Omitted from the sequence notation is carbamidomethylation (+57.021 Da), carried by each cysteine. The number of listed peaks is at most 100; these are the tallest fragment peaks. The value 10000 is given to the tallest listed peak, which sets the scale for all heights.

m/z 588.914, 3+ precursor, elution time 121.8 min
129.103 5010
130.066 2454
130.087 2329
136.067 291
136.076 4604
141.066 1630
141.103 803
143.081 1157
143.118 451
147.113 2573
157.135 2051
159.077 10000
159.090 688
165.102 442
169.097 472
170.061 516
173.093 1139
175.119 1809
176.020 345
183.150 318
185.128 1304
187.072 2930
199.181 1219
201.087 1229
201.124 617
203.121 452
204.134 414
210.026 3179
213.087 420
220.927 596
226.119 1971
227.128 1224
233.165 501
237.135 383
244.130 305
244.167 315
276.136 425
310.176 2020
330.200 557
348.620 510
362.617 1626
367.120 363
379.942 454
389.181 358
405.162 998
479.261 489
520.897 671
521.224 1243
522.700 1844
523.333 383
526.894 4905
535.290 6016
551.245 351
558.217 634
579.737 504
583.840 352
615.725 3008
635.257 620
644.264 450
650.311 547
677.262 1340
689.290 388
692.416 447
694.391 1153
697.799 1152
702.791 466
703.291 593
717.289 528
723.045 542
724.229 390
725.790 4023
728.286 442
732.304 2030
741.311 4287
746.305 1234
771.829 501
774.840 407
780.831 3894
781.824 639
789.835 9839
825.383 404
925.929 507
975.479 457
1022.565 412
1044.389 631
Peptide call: DAPSWEIMFDPQYK + a calcium ion in place of two protons (+37.947 Da) (site open) [90%]
Measured neutral mass: 1763.720 Da
Fragment annotation: y(1)+ 147.113; y(2)+ 310.176; y(4)+ 535.290; y(5)+ 650.311; y(10)++ 697.799; y(11)++ 741.311; y(12)++ 789.835; y(12)+++ 526.894; b(2)+ 187.072; b(6)+ 724.229; y(1)-H2O+ 129.103; y(1)-NH3+ 130.087; y(11)-H2O++ 732.304; y(12)-H2O++ 780.831; a(2)+ 159.077; int(AP-CO) 141.103; int(AP) 169.097; int(DP) 213.087; int(PQ) 226.119; int(PQY) 389.181; imm. Y 136.076; imm. W 159.090

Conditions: Enzymatic digestion was performed using trypsin. The instrument used was Q Exactive.